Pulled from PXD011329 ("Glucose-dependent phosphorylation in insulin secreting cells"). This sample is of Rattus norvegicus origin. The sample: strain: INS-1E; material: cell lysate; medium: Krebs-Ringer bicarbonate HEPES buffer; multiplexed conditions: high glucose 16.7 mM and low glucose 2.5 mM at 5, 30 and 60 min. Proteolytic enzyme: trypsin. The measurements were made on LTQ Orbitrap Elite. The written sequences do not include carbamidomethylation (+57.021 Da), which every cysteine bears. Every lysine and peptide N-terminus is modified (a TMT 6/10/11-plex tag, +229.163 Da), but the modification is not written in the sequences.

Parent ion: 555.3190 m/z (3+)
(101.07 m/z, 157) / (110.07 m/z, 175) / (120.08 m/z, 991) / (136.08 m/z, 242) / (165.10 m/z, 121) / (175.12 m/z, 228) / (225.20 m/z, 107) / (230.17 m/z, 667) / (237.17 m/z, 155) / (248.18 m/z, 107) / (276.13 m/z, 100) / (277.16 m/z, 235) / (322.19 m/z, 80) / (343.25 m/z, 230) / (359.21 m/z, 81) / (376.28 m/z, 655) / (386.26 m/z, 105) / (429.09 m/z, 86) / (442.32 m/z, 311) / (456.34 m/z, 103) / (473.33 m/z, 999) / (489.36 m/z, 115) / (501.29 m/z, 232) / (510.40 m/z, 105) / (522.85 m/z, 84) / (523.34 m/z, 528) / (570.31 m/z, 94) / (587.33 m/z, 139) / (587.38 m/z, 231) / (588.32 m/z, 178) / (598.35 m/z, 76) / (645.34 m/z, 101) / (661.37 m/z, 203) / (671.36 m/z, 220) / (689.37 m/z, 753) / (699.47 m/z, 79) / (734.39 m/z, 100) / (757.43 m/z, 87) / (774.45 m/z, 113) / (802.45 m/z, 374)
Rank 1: GVDSTIFQNPK
How sure: 0.99
Other possibilities: none found
Modifications: only the fixed ones | Molecular formula: C69[13C]8H124N16[15N]2O22 | Error: +0.3 ppm | Matched intensity: 64% | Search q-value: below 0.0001 | Protein's organism: Rattus norvegicus | Neutral mass: 1662.935 Da | Residues whose order the peaks leave open: G1-V2, F7-Q8
Fragment assignments: Q immonium 101.07 | F immonium 120.08 | intact tag 230.17 | y2++ 237.17 | int(FQ) 276.13 | y1+ 376.28 | b2+ 386.26 | y2+ 473.33 | b3+ 501.29 | b4-H2O+ 570.31 | y3+ 587.38 | b4+ 588.32 | a5+ 661.37 | b5-H2O+ 671.36 | b5+ 689.37 | a6+ 774.45 | b6+ 802.45